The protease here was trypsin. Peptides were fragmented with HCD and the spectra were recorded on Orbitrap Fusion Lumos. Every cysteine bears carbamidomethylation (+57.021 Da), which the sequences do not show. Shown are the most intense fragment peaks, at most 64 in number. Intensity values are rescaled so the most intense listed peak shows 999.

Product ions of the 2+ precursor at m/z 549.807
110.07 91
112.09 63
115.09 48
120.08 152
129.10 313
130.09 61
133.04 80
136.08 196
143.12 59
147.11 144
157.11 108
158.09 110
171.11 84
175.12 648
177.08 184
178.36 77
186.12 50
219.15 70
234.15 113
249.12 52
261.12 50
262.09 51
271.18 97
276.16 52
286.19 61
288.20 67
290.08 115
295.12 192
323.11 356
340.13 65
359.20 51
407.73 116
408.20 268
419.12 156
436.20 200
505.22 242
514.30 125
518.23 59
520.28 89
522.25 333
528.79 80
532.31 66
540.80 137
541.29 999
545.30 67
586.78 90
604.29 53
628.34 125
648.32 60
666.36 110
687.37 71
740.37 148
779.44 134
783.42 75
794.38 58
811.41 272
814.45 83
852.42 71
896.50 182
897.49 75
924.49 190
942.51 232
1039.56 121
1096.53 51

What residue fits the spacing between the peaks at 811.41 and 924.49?
A difference of 113.08 is observed; it matches leucine or isoleucine (L/I), residue mass 113.08.

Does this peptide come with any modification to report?
The answer is no.

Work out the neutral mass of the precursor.
It is 1097.599 Da, since (m/z − 1.00728) × 2 gives that value.

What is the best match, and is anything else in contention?
RYISYGALR - confident, 99%

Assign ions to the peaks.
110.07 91 ?
112.09 63 imm R-17
115.09 48 ?
120.08 152 ?
129.10 313 ?
130.09 61 ?
133.04 80 ?
136.08 196 imm Y
143.12 59 ?
147.11 144 ?
157.11 108 y1-18
158.09 110 y1-17
171.11 84 ?
175.12 648 y1
177.08 184 ?
178.36 77 ?
186.12 50 ?
219.15 70 ?
234.15 113 ?
249.12 52 ?
261.12 50 ?
262.09 51 ?
271.18 97 y2-17
276.16 52 ?
286.19 61 ?
288.20 67 y2
290.08 115 ?
295.12 192 ?
323.11 356 ?
340.13 65 ?
359.20 51 ?
407.73 116 ?
408.20 268 ?
419.12 156 ?
436.20 200 ?
505.22 242 ?
514.30 125 ?
518.23 59 ?
520.28 89 b4
522.25 333 ?
528.79 80 ?
532.31 66 ?
540.80 137 prec-18^2+
541.29 999 prec-17^2+
545.30 67 ?
586.78 90 ?
604.29 53 ?
628.34 125 ?
648.32 60 ?
666.36 110 y6
687.37 71 ?
740.37 148 b6
779.44 134 y7
783.42 75 a7
794.38 58 b7-17
811.41 272 b7
814.45 83 ?
852.42 71 ?
896.50 182 a8
897.49 75 ?
924.49 190 b8
942.51 232 y8
1039.56 121 ?
1096.53 51 ?